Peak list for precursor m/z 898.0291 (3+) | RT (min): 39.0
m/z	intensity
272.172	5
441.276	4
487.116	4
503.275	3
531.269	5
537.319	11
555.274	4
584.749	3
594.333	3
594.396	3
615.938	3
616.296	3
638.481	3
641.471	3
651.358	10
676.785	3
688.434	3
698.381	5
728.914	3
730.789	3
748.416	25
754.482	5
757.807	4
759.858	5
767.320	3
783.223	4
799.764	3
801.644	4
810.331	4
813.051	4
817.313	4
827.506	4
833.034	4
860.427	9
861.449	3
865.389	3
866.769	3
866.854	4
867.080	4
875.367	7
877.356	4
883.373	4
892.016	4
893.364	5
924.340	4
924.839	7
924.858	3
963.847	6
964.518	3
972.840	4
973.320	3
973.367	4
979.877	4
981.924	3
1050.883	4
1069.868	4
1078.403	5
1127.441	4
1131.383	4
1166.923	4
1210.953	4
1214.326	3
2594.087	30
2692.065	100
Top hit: QRPSYDIFEDS(ph)DDS(ph)EPGGPPAPR (0.65); else QRPSY(ph)DIFEDS(ph)DDSEPGGPPAPR (0.05); else QRPSY(ph)DIFEDSDDS(ph)EPGGPPAPR (0.05)
Same sequence; the site is what is uncertain.
From protein: Histone-lysine N-methyltransferase 2B (KMT2B, Q9UMN6)
Taxon: Homo sapiens
Annotation (best match):
- y2, 272.172
- y5, 537.319
- y6, 594.333
- y7, 651.358
- y8, 748.416
- b7, 860.427
- precursor-H2O+++, 892.016
- b15++, 972.840
- y17++, 973.367
- b18-NH3++, 1069.868
- b20-NH3++, 1166.923
- b21++, 1210.953
- precursor, 2692.065

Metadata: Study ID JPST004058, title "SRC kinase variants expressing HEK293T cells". organism=Homo sapiens. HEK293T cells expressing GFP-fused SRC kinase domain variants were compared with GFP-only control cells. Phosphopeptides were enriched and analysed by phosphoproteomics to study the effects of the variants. Experimental condition: strain: HEK293T; material: cell lysate; extract: TiO2 phosphopeptide enrichment. Proteolysis was carried out with trypsin.